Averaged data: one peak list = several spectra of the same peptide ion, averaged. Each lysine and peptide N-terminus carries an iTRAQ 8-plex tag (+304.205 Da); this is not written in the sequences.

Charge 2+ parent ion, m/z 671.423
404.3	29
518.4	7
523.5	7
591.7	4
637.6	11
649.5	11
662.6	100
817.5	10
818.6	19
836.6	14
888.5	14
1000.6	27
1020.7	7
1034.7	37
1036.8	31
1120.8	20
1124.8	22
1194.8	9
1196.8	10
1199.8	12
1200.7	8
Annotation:
817.5,y5-H2O
818.6,y5-NH3
888.5,y6-H2O
662.6,precursor-H2O++
Best match: MATGLIK
Probability: 60%

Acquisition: Biological source: Arabidopsis thaliana. Fragmentation mode: CID. Expect fragment mass errors of up to 0.5 m/z.